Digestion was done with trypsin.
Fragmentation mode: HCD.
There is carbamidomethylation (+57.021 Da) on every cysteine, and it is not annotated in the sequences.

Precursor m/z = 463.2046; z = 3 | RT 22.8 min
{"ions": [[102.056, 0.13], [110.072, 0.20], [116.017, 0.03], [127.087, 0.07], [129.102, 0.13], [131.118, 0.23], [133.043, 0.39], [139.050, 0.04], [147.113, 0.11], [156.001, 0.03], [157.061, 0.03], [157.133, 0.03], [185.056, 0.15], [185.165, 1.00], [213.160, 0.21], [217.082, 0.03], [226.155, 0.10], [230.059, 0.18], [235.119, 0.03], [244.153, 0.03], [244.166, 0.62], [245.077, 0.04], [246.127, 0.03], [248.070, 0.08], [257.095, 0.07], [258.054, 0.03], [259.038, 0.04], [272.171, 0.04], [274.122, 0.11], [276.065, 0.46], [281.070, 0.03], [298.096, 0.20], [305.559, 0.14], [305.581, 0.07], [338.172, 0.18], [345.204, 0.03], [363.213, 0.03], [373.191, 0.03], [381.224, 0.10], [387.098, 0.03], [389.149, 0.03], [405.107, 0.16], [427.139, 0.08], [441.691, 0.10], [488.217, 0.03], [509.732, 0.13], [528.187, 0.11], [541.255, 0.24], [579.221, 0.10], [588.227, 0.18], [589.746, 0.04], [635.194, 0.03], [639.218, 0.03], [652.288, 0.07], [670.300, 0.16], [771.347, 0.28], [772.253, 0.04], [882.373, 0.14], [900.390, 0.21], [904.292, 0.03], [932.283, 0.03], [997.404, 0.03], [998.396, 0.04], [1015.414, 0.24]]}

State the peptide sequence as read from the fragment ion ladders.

For precursor m/z 463.2046 and charge 3+: neutral mass 1386.592 Da.

y series read C-terminus first; origin at water plus a proton (19.018):
y1 147.113: +128.095 = K
y2 244.166: +97.053 = P
y3 381.224: +137.058 = H
y4 541.255: +160.031 = C(+57.02)
y5 670.300: +129.045 = E
y6 771.347: +101.047 = T
y7 900.390: +129.043 = E
y8 1015.414: +115.024 = D
The whole peptide (MH+) lies 372.19 above the last y ion, matching a gap (residues unknown)

Stepping through the b ions from the N-terminus, beginning from a proton (1.007):
b2 213.160: +212.153 = tentatively L/I + V, order unknown
b3 373.191: +160.031 = C(+57.02)
b4 488.217: +115.026 = D

Result: (212.153 Da)CDETECHPK, incomplete where a mass is shown.

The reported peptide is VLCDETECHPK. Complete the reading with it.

212.153 = VL (calculated 212.152)
Peptide mass: 1386.591 Da (calculated).

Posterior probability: 99%
Marked peaks:
147.113,y(1)
244.166,y(2)
381.224,y(3)
541.255,y(4)
670.300,y(5)
771.347,y(6)
900.390,y(7)
1015.414,y(8)
588.227,y(9)^2
213.160,b(2)
373.191,b(3)
488.217,b(4)
129.102,y(1)-H2O
226.155,y(2)-H2O
363.213,y(3)-H2O
652.288,y(5)-H2O
882.373,y(7)-H2O
441.691,y(7)-H2O^2
997.404,y(8)-H2O
998.396,y(8)-NH3
579.221,y(9)-H2O^2
185.165,a(2)
217.082,internal DE-CO
235.119,internal HP
245.077,internal DE
246.127,internal LC-CO
248.070,internal CD-CO
274.122,internal LC
276.065,internal CD
298.096,internal CH
387.098,internal CDE-H2O
389.149,internal LCD
405.107,internal CDE
427.139,internal ECH
528.187,internal TECH
102.056,imm(E)
110.072,imm(H)
133.043,imm(C(cam))